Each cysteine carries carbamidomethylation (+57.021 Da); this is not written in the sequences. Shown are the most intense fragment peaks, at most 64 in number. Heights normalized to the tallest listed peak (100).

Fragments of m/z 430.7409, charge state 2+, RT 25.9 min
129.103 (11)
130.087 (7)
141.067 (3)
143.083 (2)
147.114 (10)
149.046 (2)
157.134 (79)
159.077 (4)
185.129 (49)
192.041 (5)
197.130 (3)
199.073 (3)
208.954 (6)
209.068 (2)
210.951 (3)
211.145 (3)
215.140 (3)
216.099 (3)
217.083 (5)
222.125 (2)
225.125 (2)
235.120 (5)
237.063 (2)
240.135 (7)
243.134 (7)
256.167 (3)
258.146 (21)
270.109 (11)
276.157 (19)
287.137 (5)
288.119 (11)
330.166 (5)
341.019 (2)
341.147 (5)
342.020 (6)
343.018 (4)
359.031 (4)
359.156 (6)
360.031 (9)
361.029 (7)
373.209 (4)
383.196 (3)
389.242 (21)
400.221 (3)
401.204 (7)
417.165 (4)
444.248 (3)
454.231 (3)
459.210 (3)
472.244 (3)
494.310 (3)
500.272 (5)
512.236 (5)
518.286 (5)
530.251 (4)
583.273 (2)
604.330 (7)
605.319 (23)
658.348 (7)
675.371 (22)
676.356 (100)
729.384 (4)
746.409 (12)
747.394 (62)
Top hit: LAASQ(deam)IEK, probability 99%
Molecular formula: C37H65N9O14
Error: +2.5 ppm
Intensity explained: 76%
Measured neutral mass: 859.467 Da
Fragment assignments: 129.103 -> y1-H2O; 130.087 -> y1-NH3; 141.067 -> int AS-H2O; 143.083 -> int AA; 147.114 -> y1; 157.134 -> a2; 159.077 -> int AS; 185.129 -> b2; 199.073 -> int SQ(deam)-H2O; 215.140 -> int Q(deam)I-CO; 217.083 -> int SQ(deam); 243.134 -> int Q(deam)I; 256.167 -> b3; 258.146 -> y2-H2O; 270.109 -> int ASQ(deam)-H2O; 276.157 -> y2; 288.119 -> int ASQ(deam); 330.166 -> y6-NH3(2+); 359.156 -> int AASQ(deam); 389.242 -> y3; 401.204 -> int ASQ(deam)I; 444.248 -> a5; 454.231 -> b5-H2O; 459.210 -> int SQ(deam)IE; 472.244 -> b5; 500.272 -> y4-H2O; 518.286 -> y4; 605.319 -> y5; 658.348 -> y6-H2O; 676.356 -> y6; 729.384 -> y7-H2O; 747.394 -> y7

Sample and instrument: This one is from Homo sapiens. The proteins were cleaved with trypsin. Peptide fragmentation: HCD.